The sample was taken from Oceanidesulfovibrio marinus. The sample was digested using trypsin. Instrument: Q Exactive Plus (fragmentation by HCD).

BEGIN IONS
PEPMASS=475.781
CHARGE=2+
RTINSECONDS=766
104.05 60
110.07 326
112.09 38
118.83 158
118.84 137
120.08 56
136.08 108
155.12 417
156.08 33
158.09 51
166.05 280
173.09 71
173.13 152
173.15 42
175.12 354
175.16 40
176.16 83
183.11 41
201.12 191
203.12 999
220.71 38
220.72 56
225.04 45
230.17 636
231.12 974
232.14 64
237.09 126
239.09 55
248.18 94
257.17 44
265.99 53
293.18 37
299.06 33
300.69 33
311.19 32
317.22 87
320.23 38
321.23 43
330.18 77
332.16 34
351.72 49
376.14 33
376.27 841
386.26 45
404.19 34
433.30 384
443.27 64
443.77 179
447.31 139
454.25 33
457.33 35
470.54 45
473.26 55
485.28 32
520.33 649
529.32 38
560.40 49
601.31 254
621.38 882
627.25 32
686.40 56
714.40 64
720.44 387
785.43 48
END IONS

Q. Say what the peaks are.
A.
376.27  y1 +K[+229.1629]
433.30  y2 +G
520.33  y3 +S
621.38  y4 +T
311.19  y4²⁺
720.44  y5 +V
231.12  b2 +VM
330.18  b3 +V
351.72  y5-H2O²⁺
203.12  a2
173.13  int. VT-CO
183.11  int. VT-H2O
201.12  int. VT
332.16  int. MVT
104.05  Imm-M
230.17  tag ion

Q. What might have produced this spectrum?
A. VMVTSGK[+229.1629], highly likely

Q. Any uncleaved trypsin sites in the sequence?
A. Missed cleavages: none.

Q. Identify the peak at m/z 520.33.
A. m/z 520.33 is labelled y3, which refers to the last 3 residues (SGK), charge 1+.

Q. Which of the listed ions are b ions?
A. b2 and b3.